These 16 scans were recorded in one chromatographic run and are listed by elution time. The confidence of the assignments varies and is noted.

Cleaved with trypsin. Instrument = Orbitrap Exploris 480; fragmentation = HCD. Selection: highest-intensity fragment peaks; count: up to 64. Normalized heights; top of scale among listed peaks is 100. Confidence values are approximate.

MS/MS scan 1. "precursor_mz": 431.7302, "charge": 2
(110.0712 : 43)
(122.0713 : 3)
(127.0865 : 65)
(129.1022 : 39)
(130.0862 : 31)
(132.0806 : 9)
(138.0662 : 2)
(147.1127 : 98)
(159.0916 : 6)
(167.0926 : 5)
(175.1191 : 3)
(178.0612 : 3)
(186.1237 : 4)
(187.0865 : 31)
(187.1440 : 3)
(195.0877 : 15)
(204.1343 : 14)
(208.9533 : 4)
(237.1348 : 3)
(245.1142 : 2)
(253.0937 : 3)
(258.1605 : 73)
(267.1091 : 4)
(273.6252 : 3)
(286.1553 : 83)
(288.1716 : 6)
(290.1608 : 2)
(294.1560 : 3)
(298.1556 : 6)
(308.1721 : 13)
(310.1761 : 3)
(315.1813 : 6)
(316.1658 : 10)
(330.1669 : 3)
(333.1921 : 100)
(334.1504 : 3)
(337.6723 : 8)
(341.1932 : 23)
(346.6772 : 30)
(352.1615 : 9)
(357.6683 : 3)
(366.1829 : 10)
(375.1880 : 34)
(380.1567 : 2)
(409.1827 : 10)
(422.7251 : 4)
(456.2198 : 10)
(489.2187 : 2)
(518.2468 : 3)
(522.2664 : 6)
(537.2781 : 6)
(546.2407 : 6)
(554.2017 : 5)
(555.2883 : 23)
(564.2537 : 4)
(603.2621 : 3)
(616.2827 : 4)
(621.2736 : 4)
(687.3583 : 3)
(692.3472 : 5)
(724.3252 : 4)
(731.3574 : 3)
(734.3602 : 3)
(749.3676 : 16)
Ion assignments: 110.0712 -> imm(H) | 129.1022 -> y1-H2O | 130.0862 -> y1-NH3 | 147.1127 -> y1 | 186.1237 -> y2-H2O | 204.1343 -> y2 | 253.0937 -> b2 | 273.6252 -> b5 2+ | 294.1560 -> int. HVG | 308.1721 -> int. GHL | 330.1669 -> b6 2+ | 334.1504 -> b3-H2O | 352.1615 -> b3 | 409.1827 -> b4 | 422.7251 -> p-H2O 2+ | 518.2468 -> a5 | 546.2407 -> b5
Suggested sequence: DHVGHLGK (0.75)

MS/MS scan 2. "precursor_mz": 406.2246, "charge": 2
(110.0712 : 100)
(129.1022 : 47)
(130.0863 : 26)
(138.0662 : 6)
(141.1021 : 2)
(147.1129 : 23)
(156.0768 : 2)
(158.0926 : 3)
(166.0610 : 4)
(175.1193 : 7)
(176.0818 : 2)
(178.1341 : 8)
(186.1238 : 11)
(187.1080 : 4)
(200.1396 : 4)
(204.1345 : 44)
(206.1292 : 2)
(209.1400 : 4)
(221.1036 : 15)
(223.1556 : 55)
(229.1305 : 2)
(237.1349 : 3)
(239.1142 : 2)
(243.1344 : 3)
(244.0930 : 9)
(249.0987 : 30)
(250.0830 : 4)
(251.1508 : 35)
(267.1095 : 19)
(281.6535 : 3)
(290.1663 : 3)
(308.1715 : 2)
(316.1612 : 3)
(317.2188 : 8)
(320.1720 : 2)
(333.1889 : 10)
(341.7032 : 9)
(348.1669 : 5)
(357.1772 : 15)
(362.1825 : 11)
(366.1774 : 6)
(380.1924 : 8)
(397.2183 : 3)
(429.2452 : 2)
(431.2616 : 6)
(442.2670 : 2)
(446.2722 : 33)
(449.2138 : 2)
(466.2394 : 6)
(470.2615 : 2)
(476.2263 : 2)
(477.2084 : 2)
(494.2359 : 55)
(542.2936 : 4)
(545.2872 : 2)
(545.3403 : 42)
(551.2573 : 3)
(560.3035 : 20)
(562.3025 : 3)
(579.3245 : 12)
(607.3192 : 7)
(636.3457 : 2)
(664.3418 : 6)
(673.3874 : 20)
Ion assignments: 110.0712 -> imm(H) | 158.0926 -> y1-NH3 | 175.1193 -> y1 | 229.1305 -> y2-NH3 | 239.1142 -> a2 | 249.0987 -> b2-H2O | 267.1095 -> b2 | 316.1612 -> y3-NH3 | 333.1889 -> y3 | 341.7032 -> y6 2+ | 348.1669 -> b3-H2O | 366.1774 -> b3 | 397.2183 -> p-H2O 2+ | 429.2452 -> y4-NH3 | 446.2722 -> y4 | 545.3403 -> y5
Suggested sequence: EHVLSAR (0.90)
PTMs: none; Precursor mass error: -0.2 ppm
Likely also present: HIENIGK (2+), giving 147.1129 -> y1 | 204.1345 -> y2 | 251.1508 -> b2 | 317.2188 -> y3 | 380.1924 -> b3 | 431.2616 -> y4 | 494.2359 -> b4 | 560.3035 -> y5 | 607.3192 -> b5 | 664.3418 -> b6 | 673.3874 -> y6

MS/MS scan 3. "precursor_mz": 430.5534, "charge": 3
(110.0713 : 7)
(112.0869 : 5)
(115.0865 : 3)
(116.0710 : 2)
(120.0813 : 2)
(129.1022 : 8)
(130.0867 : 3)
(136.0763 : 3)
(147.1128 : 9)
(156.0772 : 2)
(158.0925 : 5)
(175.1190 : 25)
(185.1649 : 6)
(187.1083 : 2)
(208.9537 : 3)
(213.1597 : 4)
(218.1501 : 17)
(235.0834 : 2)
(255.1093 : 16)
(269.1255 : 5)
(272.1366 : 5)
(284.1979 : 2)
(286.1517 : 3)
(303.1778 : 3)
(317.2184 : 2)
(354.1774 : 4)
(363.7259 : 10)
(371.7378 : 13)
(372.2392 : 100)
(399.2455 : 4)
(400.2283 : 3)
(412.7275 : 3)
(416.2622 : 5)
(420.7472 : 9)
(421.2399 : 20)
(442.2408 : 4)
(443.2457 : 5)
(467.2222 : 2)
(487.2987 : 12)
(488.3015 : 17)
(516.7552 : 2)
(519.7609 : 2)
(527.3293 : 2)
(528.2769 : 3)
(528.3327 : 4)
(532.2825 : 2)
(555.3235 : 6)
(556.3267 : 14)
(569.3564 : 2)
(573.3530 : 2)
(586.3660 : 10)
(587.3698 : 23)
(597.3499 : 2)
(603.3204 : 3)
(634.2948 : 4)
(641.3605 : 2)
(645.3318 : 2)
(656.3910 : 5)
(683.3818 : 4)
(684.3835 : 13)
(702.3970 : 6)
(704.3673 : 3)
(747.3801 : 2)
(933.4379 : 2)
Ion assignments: no assignments
Suggested sequence: unknown
Several fragments fit a peptide of similar m/z: DRVALQR (2+), giving 175.1190 -> y1 | 272.1366 -> b2 | 303.1778 -> y2 | 416.2622 -> y3 | 442.2408 -> b4 | 487.2987 -> y4 | 555.3235 -> b5 | 586.3660 -> y5 | 683.3818 -> b6

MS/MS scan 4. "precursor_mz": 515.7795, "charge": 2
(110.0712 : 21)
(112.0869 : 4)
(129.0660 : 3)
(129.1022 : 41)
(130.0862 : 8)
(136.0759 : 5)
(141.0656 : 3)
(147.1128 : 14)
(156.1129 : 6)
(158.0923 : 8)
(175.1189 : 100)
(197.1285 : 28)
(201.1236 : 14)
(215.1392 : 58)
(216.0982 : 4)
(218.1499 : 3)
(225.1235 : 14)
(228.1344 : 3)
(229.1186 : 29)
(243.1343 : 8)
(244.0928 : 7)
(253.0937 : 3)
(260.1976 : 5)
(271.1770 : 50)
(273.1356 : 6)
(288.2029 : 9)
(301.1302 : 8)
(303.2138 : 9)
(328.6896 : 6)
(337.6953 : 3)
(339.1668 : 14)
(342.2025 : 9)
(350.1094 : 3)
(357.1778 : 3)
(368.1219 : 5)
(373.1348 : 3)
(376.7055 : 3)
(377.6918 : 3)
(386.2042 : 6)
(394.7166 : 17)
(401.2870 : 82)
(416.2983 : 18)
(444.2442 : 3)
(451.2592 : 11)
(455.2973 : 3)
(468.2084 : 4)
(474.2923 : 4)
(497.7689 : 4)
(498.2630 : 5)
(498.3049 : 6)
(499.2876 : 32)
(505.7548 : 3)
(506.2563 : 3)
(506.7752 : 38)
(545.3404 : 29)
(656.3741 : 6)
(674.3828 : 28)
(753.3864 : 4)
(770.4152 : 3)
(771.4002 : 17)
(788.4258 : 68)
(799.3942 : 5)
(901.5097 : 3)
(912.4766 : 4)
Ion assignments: 112.0869 -> imm(R-NH3) | 158.0923 -> y1-NH3 | 175.1189 -> y1 | 215.1392 -> a2 | 216.0982 -> int. NE-CO | 225.1235 -> b2-H2O | 228.1344 -> int. LN | 243.1343 -> b2 | 244.0928 -> int. NE | 303.2138 -> y2 | 328.6896 -> y5-H2O 2+ | 337.6953 -> y5 2+ | 339.1668 -> b3-H2O | 357.1778 -> b3 | 373.1348 -> int. NEE | 386.2042 -> y6-NH3 2+ | 394.7166 -> y6 2+ | 416.2983 -> y3 | 451.2592 -> y7 2+ | 468.2084 -> b4-H2O | 506.7752 -> p-H2O 2+ | 545.3404 -> y4 | 656.3741 -> y5-H2O | 674.3828 -> y5 | 770.4152 -> y6-H2O | 771.4002 -> y6-NH3 | 788.4258 -> y6 | 901.5097 -> y7
Suggested sequence: ELNEELKR (0.99)
PTMs: none; Precursor mass error: -1.0 ppm

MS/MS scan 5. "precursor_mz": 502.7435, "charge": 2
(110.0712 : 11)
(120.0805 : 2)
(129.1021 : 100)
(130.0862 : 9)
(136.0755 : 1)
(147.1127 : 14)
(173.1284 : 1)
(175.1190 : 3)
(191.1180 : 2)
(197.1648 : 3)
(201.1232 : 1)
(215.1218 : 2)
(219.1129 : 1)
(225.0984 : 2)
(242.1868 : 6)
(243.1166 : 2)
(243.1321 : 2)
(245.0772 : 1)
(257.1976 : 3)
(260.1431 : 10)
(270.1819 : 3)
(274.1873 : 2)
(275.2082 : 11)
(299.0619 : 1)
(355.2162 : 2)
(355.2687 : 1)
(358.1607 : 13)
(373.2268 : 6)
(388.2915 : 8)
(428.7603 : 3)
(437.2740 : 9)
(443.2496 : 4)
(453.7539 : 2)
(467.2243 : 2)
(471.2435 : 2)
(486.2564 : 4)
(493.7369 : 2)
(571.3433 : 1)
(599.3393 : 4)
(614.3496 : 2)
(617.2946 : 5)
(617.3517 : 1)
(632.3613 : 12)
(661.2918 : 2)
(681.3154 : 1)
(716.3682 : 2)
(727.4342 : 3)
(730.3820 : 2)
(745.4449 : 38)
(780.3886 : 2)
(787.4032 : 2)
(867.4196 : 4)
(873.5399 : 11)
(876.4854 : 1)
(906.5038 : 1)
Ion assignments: 110.0712 -> imm(H) | 129.1021 -> y1-H2O | 130.0862 -> y1-NH3 | 136.0755 -> imm(Y) | 147.1127 -> y1 | 225.0984 -> b2 | 242.1868 -> y2-H2O | 493.7369 -> p-H2O 2+ | 780.3886 -> y6 | 867.4196 -> y7
Suggested sequence: HSYQDNLK (0.50)

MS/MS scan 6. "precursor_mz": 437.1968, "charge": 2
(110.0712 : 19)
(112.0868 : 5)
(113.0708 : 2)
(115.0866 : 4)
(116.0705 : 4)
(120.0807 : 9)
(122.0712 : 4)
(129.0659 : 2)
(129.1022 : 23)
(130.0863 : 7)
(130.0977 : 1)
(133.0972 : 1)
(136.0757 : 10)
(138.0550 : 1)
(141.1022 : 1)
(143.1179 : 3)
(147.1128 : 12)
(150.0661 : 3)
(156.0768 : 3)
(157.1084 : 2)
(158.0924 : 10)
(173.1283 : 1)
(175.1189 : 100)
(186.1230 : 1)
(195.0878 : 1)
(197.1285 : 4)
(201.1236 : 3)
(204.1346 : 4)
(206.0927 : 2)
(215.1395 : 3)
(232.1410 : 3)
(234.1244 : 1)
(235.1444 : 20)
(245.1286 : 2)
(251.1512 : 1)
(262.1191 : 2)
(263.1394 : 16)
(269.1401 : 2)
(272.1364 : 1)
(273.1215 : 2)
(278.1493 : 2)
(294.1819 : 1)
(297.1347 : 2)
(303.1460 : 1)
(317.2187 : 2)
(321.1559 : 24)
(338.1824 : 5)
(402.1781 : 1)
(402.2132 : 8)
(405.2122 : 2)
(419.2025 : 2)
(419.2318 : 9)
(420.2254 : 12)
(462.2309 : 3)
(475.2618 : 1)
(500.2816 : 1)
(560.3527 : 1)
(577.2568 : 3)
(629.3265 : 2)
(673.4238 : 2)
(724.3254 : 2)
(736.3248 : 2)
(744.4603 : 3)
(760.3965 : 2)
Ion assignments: no assignments
Suggested sequence: none found

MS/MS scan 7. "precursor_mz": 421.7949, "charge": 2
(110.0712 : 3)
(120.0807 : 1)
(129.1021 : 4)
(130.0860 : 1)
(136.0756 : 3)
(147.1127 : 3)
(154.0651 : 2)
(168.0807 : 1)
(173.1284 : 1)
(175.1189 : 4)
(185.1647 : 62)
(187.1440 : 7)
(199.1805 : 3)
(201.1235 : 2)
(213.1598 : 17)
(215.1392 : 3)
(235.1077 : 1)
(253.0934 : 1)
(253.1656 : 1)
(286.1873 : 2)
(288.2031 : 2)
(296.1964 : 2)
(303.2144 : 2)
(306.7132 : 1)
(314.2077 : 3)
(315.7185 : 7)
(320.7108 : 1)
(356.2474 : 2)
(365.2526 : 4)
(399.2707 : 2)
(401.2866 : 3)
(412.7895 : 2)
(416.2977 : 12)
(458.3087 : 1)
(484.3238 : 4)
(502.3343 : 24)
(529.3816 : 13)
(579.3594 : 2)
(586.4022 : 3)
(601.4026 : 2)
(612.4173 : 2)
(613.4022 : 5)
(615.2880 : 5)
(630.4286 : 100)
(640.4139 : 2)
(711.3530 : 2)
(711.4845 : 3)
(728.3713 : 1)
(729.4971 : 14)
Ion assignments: 129.1021 -> y1-H2O | 130.0860 -> y1-NH3 | 147.1127 -> y1 | 173.1284 -> int. VT-CO | 185.1647 -> a2 | 187.1440 -> int. TI-CO | 201.1235 -> int. VT | 213.1598 -> b2 | 215.1392 -> int. TI | 286.1873 -> y2-NH3 | 296.1964 -> b3-H2O | 303.2144 -> y2 | 306.7132 -> y5-H2O 2+ | 314.2077 -> b3 | 315.7185 -> y5 2+ | 356.2474 -> y6-H2O 2+ | 365.2526 -> y6 2+ | 399.2707 -> y3-NH3 | 412.7895 -> p-H2O 2+ | 416.2977 -> y3 | 484.3238 -> int. TIIR | 529.3816 -> y4 | 612.4173 -> y5-H2O | 613.4022 -> y5-NH3 | 630.4286 -> y5 | 711.4845 -> y6-H2O | 729.4971 -> y6
Suggested sequence: LVTIIRK (0.95)
PTMs: none; Precursor mass error: +0.4 ppm

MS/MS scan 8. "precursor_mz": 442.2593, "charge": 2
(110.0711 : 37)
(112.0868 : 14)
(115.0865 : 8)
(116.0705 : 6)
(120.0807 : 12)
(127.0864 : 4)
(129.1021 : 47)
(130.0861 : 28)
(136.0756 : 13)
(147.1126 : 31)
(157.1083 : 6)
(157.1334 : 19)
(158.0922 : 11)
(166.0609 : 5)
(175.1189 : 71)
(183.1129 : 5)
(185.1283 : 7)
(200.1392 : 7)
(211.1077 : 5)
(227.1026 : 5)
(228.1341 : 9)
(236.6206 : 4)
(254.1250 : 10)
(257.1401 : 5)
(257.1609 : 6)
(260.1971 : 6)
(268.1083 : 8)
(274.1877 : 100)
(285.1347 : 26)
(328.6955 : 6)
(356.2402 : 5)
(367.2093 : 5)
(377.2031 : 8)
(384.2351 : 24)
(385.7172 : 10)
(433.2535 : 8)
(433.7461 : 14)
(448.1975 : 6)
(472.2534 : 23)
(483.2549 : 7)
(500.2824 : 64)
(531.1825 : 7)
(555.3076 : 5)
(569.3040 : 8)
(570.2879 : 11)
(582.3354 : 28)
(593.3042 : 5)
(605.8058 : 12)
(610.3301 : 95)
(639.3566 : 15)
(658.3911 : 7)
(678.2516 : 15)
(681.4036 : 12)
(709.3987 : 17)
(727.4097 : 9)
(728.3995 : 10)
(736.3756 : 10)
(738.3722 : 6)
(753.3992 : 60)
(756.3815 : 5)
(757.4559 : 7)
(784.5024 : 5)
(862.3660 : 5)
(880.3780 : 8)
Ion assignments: no assignments
Suggested sequence: no peptide assigned

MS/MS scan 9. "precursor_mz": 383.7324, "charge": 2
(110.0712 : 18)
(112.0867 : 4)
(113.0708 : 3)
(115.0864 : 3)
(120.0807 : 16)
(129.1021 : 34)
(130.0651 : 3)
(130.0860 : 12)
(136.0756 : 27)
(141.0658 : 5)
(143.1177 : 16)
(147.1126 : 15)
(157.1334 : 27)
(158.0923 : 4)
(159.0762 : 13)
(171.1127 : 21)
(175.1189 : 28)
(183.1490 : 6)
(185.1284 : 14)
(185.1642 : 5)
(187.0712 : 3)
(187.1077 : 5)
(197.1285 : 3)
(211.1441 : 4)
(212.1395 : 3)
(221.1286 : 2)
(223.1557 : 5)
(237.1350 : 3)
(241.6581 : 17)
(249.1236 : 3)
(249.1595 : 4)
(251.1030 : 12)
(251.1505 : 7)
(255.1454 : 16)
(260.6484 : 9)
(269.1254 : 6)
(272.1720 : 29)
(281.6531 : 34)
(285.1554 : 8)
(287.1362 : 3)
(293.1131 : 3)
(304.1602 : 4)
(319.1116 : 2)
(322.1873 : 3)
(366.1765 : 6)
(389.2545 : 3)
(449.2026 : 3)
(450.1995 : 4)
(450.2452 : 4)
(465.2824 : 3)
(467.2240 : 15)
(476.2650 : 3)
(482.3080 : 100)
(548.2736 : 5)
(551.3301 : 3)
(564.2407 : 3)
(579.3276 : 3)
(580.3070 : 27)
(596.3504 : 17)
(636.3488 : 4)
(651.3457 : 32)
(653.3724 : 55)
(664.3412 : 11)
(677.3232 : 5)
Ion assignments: 112.0867 -> imm(R-NH3) | 143.1177 -> a2 | 158.0923 -> y1-NH3 | 171.1127 -> b2 | 175.1189 -> y1 | 183.1490 -> int. PL-CO | 211.1441 -> int. PL | 241.6581 -> y4 2+ | 255.1454 -> y2-NH3 | 269.1254 -> int. GNP | 272.1720 -> y2 | 285.1554 -> b3 | 465.2824 -> y4-NH3 | 482.3080 -> y4 | 579.3276 -> y5-NH3 | 596.3504 -> y5 | 636.3488 -> y6-NH3 | 653.3724 -> y6
Suggested sequence: LGNPLPR (0.75)

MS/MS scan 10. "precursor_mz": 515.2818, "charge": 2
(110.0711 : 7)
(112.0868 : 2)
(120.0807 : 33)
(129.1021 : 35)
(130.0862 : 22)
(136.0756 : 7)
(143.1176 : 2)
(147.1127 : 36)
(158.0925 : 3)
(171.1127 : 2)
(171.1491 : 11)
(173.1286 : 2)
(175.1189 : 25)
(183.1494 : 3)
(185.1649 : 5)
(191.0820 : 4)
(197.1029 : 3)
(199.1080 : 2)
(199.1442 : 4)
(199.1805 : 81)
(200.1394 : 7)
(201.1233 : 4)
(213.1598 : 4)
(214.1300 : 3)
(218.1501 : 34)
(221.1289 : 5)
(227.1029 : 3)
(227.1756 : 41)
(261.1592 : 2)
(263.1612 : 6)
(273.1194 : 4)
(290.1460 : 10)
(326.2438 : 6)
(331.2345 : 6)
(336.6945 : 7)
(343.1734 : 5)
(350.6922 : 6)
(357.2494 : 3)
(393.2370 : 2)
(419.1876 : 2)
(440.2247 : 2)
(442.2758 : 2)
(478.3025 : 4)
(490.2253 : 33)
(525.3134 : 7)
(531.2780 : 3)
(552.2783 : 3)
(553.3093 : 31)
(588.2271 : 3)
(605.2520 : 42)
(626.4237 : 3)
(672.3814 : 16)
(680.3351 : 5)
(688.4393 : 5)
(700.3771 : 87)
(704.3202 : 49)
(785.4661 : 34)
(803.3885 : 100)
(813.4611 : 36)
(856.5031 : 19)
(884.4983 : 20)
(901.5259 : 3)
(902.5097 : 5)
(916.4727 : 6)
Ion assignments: no assignments
Suggested sequence: no reliable match

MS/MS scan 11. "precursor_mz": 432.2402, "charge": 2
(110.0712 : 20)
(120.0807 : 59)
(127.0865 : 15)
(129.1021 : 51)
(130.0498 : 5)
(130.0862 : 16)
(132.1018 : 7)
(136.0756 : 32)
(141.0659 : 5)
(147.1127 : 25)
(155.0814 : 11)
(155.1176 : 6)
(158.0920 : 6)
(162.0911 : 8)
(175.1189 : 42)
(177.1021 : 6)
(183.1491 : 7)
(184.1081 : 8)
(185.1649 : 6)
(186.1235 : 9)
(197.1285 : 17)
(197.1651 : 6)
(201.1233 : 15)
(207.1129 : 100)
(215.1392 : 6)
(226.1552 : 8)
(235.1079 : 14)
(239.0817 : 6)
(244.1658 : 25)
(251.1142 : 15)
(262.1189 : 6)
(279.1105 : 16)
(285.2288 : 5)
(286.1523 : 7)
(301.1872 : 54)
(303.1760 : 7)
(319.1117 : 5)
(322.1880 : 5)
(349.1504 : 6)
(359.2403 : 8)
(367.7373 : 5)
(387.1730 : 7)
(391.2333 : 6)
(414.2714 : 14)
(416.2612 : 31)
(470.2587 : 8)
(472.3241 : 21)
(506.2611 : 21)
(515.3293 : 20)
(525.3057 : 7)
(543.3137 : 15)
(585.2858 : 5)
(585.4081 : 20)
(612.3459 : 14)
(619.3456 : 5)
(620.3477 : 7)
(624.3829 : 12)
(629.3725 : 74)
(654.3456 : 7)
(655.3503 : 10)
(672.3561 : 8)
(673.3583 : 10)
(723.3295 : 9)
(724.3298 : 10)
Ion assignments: 120.0807 -> imm(F) | 158.0920 -> y1-NH3 | 175.1189 -> y1 | 207.1129 -> a2 | 235.1079 -> b2 | 286.1523 -> y2-NH3 | 303.1760 -> y2 | 349.1504 -> b3 | 416.2612 -> y3 | 515.3293 -> y4 | 612.3459 -> y5-NH3 | 629.3725 -> y5
Suggested sequence: SFNVLQR (0.85)
PTMs: none; Precursor mass error: -0.3 ppm

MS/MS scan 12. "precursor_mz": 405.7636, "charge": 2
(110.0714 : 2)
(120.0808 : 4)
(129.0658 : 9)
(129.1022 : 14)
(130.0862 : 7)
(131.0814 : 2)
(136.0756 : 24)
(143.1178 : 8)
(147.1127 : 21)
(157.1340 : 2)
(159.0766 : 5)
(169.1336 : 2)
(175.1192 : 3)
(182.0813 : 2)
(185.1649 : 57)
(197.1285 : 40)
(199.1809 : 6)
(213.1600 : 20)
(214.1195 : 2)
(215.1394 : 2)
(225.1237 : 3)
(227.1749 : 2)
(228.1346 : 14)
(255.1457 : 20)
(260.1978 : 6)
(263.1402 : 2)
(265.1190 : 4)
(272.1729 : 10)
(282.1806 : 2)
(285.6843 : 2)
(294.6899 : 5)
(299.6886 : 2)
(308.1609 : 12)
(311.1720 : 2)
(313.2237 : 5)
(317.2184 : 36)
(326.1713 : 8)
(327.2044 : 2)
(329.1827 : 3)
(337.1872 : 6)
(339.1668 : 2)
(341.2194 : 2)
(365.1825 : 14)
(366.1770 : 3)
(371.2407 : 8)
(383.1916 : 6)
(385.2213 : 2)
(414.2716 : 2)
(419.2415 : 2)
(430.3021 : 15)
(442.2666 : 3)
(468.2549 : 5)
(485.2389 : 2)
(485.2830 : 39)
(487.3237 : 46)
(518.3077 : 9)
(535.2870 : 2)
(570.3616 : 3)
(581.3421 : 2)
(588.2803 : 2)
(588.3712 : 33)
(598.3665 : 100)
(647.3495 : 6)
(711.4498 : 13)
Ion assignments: 175.1192 -> y1 | 185.1649 -> a2 | 213.1600 -> b2 | 255.1457 -> y2-NH3 | 272.1729 -> y2 | 299.6886 -> y5 2+ | 311.1720 -> int. NVP | 327.2044 -> int. INV | 341.2194 -> int. IIN | 371.2407 -> y3 | 468.2549 -> y4-NH3 | 485.2830 -> y4 | 581.3421 -> y5-NH3 | 598.3665 -> y5 | 711.4498 -> y6
Suggested sequence: VIINVPR (0.95)
PTMs: none; Precursor mass error: +0.4 ppm

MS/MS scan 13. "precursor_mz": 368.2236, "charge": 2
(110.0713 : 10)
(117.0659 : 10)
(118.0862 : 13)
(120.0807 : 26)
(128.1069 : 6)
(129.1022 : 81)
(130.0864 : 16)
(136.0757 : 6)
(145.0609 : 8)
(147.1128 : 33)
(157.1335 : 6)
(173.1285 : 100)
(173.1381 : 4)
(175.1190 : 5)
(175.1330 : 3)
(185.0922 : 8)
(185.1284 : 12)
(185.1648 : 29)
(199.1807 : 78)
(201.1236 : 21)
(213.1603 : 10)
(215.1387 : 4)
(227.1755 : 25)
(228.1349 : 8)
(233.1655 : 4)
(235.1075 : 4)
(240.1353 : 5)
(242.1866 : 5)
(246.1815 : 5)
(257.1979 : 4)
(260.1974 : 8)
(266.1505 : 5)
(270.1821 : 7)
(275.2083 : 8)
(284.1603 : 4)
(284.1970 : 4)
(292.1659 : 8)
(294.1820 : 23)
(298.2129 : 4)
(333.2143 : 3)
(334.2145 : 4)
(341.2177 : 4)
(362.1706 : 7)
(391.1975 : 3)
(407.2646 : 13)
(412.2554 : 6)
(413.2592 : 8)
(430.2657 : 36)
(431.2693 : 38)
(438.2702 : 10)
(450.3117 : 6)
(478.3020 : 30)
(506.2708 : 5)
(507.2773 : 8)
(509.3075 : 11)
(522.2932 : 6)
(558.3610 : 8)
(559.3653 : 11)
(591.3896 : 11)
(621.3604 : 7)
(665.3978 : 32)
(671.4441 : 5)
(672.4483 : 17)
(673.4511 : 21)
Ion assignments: 117.0659 -> a2 | 120.0807 -> imm(F) | 129.1022 -> y1-H2O | 130.0864 -> y1-NH3 | 145.0609 -> b2 | 147.1128 -> y1 | 240.1353 -> b3-H2O | 294.1820 -> y2 | 407.2646 -> y3 | 478.3020 -> y4 | 591.3896 -> y5
Suggested sequence: GSIALFK (0.85)
PTMs: none; Precursor mass error: -0.0 ppm

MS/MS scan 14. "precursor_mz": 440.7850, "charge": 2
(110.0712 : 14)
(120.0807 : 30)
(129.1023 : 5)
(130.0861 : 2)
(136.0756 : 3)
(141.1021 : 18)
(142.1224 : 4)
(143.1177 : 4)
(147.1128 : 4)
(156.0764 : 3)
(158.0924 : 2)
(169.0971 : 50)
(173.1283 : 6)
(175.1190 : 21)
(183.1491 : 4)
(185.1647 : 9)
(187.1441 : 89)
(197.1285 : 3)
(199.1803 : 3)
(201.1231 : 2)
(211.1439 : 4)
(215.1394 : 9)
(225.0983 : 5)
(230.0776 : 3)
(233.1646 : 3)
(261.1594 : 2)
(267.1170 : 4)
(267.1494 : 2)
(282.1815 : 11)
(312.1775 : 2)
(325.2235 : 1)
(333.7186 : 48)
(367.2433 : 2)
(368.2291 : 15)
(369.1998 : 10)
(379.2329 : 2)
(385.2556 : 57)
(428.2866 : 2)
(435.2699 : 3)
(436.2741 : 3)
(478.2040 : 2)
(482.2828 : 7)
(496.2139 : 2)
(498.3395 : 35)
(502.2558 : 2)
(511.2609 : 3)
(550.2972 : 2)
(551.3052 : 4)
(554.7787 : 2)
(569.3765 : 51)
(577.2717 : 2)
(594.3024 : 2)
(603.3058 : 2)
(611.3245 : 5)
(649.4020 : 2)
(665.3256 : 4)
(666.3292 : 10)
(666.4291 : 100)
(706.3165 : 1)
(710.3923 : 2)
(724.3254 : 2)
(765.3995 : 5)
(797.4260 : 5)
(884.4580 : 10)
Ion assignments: 141.1021 -> int. PA-CO | 158.0924 -> y1-NH3 | 169.0971 -> int. PA | 175.1190 -> y1 | 183.1491 -> int. IP-CO | 187.1441 -> a2 | 197.1285 -> b2-H2O | 211.1439 -> int. IP | 215.1394 -> b2 | 282.1815 -> int. IPA | 333.7186 -> y6 2+ | 367.2433 -> y3-H2O | 368.2291 -> y3-NH3 | 379.2329 -> int. PAIP | 385.2556 -> y3 | 498.3395 -> y4 | 569.3765 -> y5 | 649.4020 -> y6-NH3 | 666.4291 -> y6
Suggested sequence: TIPAIPLR (0.90)
PTMs: none; Precursor mass error: +1.4 ppm

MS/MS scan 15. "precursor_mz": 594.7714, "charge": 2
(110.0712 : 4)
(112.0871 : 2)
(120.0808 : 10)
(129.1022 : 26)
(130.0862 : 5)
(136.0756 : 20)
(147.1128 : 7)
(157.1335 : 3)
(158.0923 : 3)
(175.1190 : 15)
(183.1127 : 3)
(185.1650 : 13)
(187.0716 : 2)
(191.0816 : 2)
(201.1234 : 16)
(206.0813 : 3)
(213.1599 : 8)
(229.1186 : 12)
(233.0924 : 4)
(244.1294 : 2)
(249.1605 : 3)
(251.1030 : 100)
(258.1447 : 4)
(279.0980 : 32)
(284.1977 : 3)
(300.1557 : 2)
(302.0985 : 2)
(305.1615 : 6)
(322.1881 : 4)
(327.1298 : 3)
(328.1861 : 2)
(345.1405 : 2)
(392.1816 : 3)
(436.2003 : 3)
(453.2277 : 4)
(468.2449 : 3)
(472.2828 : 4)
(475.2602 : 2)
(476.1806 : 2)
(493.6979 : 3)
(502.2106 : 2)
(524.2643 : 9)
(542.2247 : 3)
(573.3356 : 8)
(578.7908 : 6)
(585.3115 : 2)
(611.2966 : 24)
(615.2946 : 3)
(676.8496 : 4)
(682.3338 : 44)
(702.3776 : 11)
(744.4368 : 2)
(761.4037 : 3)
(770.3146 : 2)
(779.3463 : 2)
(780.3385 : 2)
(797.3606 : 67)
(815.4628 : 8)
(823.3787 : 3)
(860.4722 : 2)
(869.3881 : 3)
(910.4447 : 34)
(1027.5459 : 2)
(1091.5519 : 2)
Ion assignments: no assignments
Suggested sequence: unidentified

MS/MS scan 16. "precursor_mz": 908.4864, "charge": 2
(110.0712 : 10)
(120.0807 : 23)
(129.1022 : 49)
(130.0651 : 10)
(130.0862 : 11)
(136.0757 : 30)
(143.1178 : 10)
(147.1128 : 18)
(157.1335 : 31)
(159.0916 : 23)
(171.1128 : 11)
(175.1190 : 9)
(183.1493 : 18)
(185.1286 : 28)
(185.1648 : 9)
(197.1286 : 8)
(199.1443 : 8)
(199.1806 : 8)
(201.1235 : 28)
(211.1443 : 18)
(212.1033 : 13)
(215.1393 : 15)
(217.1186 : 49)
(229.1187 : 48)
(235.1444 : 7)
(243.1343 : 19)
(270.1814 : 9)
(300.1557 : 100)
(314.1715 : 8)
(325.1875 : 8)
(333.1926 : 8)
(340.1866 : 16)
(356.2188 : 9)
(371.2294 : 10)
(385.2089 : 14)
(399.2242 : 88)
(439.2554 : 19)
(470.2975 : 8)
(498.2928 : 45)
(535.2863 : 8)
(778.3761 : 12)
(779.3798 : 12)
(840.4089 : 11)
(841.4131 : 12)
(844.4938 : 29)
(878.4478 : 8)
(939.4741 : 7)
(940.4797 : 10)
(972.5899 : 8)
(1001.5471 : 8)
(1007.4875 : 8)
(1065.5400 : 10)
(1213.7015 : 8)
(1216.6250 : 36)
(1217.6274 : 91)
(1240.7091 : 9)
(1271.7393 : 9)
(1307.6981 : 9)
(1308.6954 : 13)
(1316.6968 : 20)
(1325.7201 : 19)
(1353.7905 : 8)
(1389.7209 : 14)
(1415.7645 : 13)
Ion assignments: no assignments
Suggested sequence: no reliable match